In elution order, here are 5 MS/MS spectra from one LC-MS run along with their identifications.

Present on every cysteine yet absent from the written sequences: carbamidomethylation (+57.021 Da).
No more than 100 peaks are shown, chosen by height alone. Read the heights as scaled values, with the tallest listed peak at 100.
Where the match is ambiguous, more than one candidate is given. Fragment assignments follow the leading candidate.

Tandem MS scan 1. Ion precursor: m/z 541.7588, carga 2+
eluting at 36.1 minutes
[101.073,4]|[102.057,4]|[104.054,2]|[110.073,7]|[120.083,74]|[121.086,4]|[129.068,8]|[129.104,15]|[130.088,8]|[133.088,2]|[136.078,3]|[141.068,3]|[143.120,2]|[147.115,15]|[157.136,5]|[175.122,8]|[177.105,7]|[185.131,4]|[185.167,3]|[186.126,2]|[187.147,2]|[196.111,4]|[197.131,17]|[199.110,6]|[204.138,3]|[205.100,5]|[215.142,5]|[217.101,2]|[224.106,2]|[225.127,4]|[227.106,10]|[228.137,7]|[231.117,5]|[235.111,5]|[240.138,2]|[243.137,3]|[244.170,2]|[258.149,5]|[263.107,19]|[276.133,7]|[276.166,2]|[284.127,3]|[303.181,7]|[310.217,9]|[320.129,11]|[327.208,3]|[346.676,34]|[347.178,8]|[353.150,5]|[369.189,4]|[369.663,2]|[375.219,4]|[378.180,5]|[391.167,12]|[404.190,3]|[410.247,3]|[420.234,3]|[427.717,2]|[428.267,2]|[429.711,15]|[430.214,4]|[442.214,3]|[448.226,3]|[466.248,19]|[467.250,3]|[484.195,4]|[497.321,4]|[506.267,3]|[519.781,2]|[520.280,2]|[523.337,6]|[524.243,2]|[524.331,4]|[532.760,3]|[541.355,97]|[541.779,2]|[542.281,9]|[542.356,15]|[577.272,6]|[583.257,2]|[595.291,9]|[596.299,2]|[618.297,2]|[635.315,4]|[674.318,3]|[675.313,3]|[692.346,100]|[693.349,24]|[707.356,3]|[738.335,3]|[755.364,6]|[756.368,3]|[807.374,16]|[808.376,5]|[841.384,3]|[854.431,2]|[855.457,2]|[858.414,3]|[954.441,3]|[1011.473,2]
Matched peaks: 175.122 y1, 303.181 y3, 466.248 y4, 595.291 y5, 692.346 y6, 346.676 y6 2+, 807.374 y7, 404.190 y7 2+, 954.441 y8, 1011.473 y9, 129.068 b2, 391.167 b4, 675.313 y6-NH3, 101.073 a2, 177.105 internal GF-CO, 199.110 internal PE-CO, 205.100 internal GF, 227.106 internal PE, 235.111 internal FD-CO, 263.107 internal FD, 320.129 internal GFD, 102.057 immonium E, 120.083 immonium F, 136.078 immonium Y, 121.086 immonium F isotope, 347.178 y6 2+ isotope, 467.250 y4 isotope, 596.299 y5 isotope, 693.349 y6 isotope, 808.376 y7 isotope
Best match: AGFDPEYGAR
P(correct): 99%
Runners-up: none close
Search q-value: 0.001

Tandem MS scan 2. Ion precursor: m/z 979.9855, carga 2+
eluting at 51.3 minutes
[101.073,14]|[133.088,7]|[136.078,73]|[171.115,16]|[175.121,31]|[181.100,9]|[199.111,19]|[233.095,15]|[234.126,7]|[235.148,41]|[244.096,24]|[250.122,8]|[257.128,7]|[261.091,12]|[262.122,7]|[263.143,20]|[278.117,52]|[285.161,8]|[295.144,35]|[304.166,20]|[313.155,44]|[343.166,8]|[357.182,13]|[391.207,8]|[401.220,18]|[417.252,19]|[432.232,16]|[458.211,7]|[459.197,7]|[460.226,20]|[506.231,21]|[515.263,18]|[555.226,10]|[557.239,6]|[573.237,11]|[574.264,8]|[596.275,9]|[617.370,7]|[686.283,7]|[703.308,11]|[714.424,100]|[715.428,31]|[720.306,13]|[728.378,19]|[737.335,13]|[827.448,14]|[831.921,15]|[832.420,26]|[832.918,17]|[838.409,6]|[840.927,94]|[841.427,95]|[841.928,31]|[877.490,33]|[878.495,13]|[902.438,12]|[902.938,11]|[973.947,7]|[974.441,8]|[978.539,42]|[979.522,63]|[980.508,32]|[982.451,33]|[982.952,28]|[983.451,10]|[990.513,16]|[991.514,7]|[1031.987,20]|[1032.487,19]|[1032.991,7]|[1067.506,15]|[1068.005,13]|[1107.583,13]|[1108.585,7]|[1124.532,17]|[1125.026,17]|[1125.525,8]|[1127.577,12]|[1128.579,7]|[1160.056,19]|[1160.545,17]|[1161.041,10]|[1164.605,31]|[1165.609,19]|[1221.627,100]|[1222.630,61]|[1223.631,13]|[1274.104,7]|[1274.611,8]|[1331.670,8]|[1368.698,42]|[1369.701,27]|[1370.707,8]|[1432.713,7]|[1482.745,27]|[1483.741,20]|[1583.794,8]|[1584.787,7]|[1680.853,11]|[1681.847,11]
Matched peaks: 175.121 y1, 304.166 y2, 417.252 y3, 617.370 y5, 714.424 y6, 877.490 y7, 1107.583 y9, 1164.605 y10, 1221.627 y11, 1368.698 y12, 1482.745 y13, 1583.794 y14, 1680.853 y15, 840.927 y15 2+, 278.117 b2, 737.335 b6, 831.921 y15-H2O 2+, 832.420 y15-NH3 2+, 261.091 b2-NH3, 458.211 b4-H2O, 459.197 b4-NH3, 573.237 b5-NH3, 720.306 b6-NH3, 250.122 a2, 171.115 internal PT-CO, 181.100 internal PT-H2O, 199.111 internal PT, 234.126 internal NF-CO, 244.096 internal GGE, 262.122 internal NF, 295.144 internal NPT-H2O, 313.155 internal NPT, 460.226 internal PTNF, 136.078 immonium Y, 715.428 y6 isotope, 832.918 y15-NH3 2+ isotope, 841.427 y15 2+ isotope, 841.928 y15 2+ 2nd isotope, 878.495 y7 isotope, 1108.585 y9 isotope, 1165.609 y10 isotope, 1222.630 y11 isotope, 1223.631 y11 2nd isotope, 1369.701 y12 isotope, 1370.707 y12 2nd isotope, 1483.741 y13 isotope, 1584.787 y14 isotope, 1681.847 y15 isotope
Best match: YNPTNFGGETYPSLIER picked at isotope +1
P(correct): 99%
Runners-up: none close
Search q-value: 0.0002; Protein: Histidine phosphatase family protein (CKN69_02315, A0A2R8A408); Location: 117-133

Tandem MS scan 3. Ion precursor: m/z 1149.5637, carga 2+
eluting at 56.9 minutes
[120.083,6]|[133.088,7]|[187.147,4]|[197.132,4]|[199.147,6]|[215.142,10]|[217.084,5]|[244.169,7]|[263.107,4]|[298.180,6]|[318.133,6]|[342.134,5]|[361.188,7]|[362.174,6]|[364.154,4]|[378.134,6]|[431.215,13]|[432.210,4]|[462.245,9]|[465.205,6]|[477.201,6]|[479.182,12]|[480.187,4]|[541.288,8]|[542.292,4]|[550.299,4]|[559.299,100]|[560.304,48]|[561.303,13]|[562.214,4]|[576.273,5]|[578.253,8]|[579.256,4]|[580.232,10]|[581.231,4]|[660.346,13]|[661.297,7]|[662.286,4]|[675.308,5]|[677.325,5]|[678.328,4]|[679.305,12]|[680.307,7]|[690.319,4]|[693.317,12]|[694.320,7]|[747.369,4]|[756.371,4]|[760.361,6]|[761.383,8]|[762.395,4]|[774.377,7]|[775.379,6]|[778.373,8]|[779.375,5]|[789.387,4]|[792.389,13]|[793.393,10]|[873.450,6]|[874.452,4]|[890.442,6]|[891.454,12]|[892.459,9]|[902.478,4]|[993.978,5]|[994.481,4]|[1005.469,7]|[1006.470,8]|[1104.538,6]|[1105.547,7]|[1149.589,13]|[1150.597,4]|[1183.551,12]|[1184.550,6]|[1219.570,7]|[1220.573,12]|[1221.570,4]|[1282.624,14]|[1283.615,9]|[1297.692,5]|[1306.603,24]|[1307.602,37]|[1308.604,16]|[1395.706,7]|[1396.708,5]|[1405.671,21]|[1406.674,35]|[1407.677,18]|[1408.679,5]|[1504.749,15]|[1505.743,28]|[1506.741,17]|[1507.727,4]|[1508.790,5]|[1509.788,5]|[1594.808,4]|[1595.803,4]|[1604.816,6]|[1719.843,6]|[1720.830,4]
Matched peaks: 462.245 y4, 559.299 y5, 660.346 y6, 890.442 y8, 1005.469 y9, 1104.538 y10, 1219.570 y11, 1306.603 y12, 1405.671 y13, 1504.749 y14, 215.142 b2, 431.215 b4, 693.317 b6, 792.389 b7, 891.454 b8, 1406.674 b13, 541.288 y5-H2O, 197.132 b2-H2O, 298.180 b3-H2O, 675.308 b6-H2O, 774.377 b7-H2O, 873.450 b8-H2O, 1719.843 b16-H2O, 187.147 a2, 199.147 internal VV, 217.084 internal TD, 263.107 internal DF, 318.133 internal TTD, 362.174 internal FDV, 364.154 internal TDF, 378.134 internal DFD, 465.205 internal TTDF, 477.201 internal DFDV, 479.182 internal TDFD, 120.083 immonium F, 480.187 internal TDFD isotope, 542.292 y5-H2O isotope, 560.304 y5 isotope, 561.303 y5 2nd isotope, 694.320 b6 isotope, 775.379 b7-H2O isotope, 793.393 b7 isotope, 874.452 b8-H2O isotope, 892.459 b8 isotope, 1006.470 y9 isotope, 1105.547 y10 isotope, 1220.573 y11 isotope, 1221.570 y11 2nd isotope, 1307.602 y12 isotope, 1308.604 y12 2nd isotope, 1407.677 b13 isotope, 1408.679 b13 2nd isotope, 1505.743 y14 isotope, 1506.741 y14 2nd isotope
Best match: ITTDFDVVVSDVDETTPPSMK picked at isotope +2
P(correct): 99%
Runners-up: none close
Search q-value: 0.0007; Protein: dTTP/UTP pyrophosphatase (CKN69_12430, A0A2R8A1K6); Location: 19-39

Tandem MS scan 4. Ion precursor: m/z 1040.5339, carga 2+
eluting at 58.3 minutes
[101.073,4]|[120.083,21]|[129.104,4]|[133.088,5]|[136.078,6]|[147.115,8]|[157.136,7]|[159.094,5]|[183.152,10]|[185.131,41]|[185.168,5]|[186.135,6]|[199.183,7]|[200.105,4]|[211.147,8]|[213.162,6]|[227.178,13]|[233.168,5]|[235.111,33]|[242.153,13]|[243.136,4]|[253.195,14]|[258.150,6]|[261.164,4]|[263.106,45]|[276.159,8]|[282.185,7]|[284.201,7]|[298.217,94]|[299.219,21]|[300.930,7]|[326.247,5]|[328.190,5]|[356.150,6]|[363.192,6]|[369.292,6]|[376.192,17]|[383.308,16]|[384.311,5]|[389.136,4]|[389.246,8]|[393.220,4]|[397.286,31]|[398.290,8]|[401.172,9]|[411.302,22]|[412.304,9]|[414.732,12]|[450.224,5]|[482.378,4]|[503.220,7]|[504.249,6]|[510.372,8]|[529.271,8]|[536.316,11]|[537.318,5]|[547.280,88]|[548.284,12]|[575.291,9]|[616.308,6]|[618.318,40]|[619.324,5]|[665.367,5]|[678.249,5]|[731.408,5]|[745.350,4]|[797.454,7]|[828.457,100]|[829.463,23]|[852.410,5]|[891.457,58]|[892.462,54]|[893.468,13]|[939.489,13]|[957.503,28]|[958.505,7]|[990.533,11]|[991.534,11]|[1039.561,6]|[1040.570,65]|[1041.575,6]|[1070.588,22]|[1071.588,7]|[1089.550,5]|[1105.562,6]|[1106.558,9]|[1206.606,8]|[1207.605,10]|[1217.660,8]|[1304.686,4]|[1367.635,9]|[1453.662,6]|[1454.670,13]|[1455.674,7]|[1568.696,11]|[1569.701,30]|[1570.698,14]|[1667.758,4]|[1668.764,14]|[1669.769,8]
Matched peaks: 147.115 y1, 276.159 y2, 389.246 y3, 536.316 y4, 891.457 y7, 990.533 y8, 1105.562 y9, 1206.606 y10, 1453.662 y12, 1568.696 y13, 1667.758 y14, 185.131 b2, 298.217 b3, 411.302 b4, 510.372 b5, 129.104 y1-H2O, 258.150 y2-H2O, 157.136 a2, 383.308 a4, 482.378 a5, 326.247 internal LLV, 328.190 internal LVD, 356.150 internal PEE, 397.286 internal ALLV, 503.220 internal PEEF, 616.308 internal PEEFI, 745.350 internal PEEFIE, 120.083 immonium F, 186.135 b2 isotope, 299.219 b3 isotope, 384.311 a4 isotope, 398.290 internal ALLV isotope, 412.304 b4 isotope, 537.318 y4 isotope, 892.462 y7 isotope, 893.468 y7 2nd isotope, 991.534 y8 isotope, 1106.558 y9 isotope, 1207.605 y10 isotope, 1454.670 y12 isotope, 1455.674 y12 2nd isotope, 1569.701 y13 isotope, 1570.698 y13 2nd isotope, 1668.764 y14 isotope, 1669.769 y14 2nd isotope
Best match: IALLVDSCTDVPEEFIEK picked at isotope +2
P(correct): 99%
Runners-up: none close
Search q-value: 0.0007

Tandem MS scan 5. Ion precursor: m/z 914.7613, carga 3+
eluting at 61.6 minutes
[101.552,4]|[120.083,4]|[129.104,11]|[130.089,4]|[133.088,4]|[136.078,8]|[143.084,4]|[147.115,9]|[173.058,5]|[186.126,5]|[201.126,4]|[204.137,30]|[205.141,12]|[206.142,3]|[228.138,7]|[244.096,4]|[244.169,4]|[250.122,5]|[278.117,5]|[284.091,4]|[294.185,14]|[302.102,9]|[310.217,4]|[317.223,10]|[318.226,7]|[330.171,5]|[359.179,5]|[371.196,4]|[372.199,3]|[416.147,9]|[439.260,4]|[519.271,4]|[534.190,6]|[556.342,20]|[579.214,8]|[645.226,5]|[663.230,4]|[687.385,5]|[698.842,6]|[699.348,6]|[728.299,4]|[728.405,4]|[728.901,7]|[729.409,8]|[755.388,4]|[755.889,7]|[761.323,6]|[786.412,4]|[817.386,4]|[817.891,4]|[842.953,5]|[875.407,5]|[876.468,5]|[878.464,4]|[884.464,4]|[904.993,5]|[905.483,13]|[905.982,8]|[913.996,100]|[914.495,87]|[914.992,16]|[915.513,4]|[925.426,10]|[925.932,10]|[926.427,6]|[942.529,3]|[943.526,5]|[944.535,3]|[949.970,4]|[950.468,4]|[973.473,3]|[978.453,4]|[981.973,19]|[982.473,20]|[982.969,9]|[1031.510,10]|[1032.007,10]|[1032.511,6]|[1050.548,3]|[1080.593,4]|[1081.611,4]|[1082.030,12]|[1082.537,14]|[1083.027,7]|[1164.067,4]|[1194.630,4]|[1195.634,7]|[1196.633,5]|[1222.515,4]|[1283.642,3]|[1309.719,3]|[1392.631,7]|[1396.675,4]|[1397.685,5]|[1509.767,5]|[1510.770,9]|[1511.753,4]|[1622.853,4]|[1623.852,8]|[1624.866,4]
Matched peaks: 147.115 y1, 294.185 y2, 728.299 y6, 978.453 y8, 1222.515 y10, 1392.631 y12, 817.386 y14 2+, 925.426 y16 2+, 981.973 y17 2+, 1031.510 y18 2+, 1082.030 y19 2+, 173.058 b2, 302.102 b3, 416.147 b4, 579.214 b5, 129.104 y1-H2O, 130.089 y1-NH3, 949.970 y17-CH4SO 2+, 973.473 y17-NH3 2+, 284.091 b3-H2O, 663.230 b6-NH3, 761.323 b7-H2O, 330.171 internal LTD, 120.083 immonium F, 136.078 immonium Y, 817.891 y14 2+ isotope, 925.932 y16 2+ isotope, 926.427 y16 2+ 2nd isotope, 950.468 y17-CH4SO 2+ isotope, 982.473 y17 2+ isotope, 982.969 y17 2+ 2nd isotope, 1032.007 y18 2+ isotope, 1032.511 y18 2+ 2nd isotope, 1082.537 y19 2+ isotope
Best match: DGENYTVLTDIQGLEDHLGDM(+15.99)DFK picked at isotope +1
P(correct): 99%
Runners-up: none close
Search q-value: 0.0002; Protein: Polyribonucleotide nucleotidyltransferase (pnp, A0A7Z8CYB3); Location: 475-498

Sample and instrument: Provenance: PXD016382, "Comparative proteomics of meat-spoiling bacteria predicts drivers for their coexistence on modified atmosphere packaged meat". Sample conditions: material: bacterial cells; medium: meat simulation medium; time: exponential growth phase. Protein cleavage by trypsin. The peptide ions were fragmented by HCD; the mass spectrometer was Q Exactive HF-X.